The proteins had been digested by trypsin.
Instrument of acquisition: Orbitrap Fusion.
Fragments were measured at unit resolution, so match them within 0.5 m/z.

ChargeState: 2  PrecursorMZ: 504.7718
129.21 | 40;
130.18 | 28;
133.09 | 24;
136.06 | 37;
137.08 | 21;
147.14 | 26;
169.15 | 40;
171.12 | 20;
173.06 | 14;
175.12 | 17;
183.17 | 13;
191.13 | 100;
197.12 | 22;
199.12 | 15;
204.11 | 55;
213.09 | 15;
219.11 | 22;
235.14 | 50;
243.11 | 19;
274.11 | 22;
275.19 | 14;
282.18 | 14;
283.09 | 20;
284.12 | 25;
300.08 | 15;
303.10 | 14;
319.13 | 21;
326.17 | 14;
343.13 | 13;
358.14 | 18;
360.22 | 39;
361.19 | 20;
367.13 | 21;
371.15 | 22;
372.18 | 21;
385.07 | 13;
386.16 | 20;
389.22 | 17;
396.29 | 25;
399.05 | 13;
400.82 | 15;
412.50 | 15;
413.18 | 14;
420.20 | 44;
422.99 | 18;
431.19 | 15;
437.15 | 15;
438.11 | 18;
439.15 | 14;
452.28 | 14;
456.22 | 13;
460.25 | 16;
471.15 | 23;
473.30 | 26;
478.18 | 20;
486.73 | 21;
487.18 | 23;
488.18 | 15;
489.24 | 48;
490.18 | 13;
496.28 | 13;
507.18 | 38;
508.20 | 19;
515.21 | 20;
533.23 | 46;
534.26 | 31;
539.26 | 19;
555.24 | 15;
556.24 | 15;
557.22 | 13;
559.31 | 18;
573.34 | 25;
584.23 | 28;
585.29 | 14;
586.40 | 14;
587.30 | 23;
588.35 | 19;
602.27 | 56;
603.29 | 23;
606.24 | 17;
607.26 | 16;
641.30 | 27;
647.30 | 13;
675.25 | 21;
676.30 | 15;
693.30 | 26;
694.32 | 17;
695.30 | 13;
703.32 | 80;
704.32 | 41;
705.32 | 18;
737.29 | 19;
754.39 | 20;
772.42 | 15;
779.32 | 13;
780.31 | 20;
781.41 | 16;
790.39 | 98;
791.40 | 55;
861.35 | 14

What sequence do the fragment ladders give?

Precursor m/z = 504.7718, charge = 2+, neutral mass = 1007.529 Da.

In the y series, reading runs from the C-terminus and begins at water plus a proton (19.018):
y1 147.14: +128.12 = K/Q
y2 204.11: +56.97 = G
y3 303.10: +98.99 = V
y4 360.22: +57.12 = G
y5 489.24: +129.02 = E
y6 602.27: +113.03 = L/I
y7 703.32: +101.05 = T
y8 790.39: +87.07 = S
Spacing between the final y ion and MH+: 218.15 = maybe A + F, or A + M(+15.99), or M + S; order not shown

Reading, N- to C-terminus: (218.15 Da)STLEGVG(K/Q) (unresolved stretches are given as masses). I and L are not distinguished.

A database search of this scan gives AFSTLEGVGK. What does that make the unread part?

218.15 Da is AF, whose residues add up to 218.106.
Its calculated mass is 1007.529 Da, and the precursor gives 1007.529.

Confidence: secure, 99%
Labelled peaks: [(147.14, "y1"), (191.13, "a2"), (204.11, "y2"), (219.11, "b2"), (303.10, "y3"), (343.13, "y4-NH3 or y7-H2O^2"), (360.22, "y4"), (389.22, "b4-H2O"), (489.24, "y5"), (490.18, "y5 13C"), (602.27, "y6"), (603.29, "y6 13C"), (703.32, "y7"), (704.32, "y7 13C"), (772.42, "y8-H2O"), (790.39, "y8"), (791.40, "y8 13C")]